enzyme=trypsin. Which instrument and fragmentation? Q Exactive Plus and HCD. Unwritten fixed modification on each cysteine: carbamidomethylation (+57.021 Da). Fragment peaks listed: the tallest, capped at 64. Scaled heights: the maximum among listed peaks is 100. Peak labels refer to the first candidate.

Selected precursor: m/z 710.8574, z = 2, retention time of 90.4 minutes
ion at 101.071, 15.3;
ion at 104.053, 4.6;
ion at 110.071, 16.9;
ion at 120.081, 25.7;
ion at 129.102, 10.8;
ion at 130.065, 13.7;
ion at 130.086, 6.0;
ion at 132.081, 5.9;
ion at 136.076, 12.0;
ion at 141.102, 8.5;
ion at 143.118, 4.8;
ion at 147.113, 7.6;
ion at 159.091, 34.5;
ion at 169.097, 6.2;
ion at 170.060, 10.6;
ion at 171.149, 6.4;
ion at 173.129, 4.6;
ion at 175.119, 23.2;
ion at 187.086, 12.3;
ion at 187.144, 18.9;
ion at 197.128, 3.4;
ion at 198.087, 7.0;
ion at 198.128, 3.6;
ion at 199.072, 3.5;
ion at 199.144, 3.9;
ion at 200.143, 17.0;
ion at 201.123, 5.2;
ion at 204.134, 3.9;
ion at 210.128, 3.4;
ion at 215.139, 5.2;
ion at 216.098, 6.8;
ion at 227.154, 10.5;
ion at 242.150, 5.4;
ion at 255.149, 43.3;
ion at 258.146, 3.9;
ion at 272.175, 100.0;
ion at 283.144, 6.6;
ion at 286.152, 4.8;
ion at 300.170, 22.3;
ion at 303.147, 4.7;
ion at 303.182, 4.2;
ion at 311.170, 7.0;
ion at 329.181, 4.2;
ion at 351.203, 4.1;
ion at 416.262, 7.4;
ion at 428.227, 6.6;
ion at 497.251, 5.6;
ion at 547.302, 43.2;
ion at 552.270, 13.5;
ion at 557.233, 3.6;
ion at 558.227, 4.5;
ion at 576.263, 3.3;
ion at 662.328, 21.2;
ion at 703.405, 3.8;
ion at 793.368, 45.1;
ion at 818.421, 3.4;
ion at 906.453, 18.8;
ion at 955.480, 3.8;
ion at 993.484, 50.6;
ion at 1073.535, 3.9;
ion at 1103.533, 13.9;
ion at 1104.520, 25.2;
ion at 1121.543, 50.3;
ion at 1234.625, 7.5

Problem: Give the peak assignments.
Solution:
m/z 175.119: y1 +R
m/z 416.262: y3 +LQ
m/z 547.302: y4 +M
m/z 662.328: y5 +D
m/z 793.368: y6 +M
m/z 906.453: y7 +I
m/z 993.484: y8 +S
m/z 497.251: y8²⁺
m/z 1121.543: y9 +Q
m/z 1234.625: y10 +I
m/z 300.170: b2 +WI
m/z 428.227: b3 +Q
m/z 286.152: y2-NH3
m/z 1103.533: y9-H2O
m/z 1104.520: y9-NH3
m/z 552.270: y9-H2O²⁺
m/z 272.175: a2
m/z 173.129: internal-SI-CO
m/z 198.087: internal-QS-H2O
m/z 201.123: internal-SI
m/z 216.098: internal-QS
m/z 242.150: internal-IQ
m/z 311.170: internal-IQS-H2O
m/z 329.181: internal-IQS
m/z 101.071: imm. Q
m/z 104.053: imm. M
m/z 159.091: imm. W

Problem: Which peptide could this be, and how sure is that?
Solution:
1. WIQSIMDMLQR [very strong]

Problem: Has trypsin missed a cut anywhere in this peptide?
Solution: The peptide contains none.

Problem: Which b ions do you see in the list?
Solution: b2 and b3.

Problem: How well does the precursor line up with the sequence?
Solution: Using the theoretical m/z of 710.8574, one obtains an error of 0.0 ppm.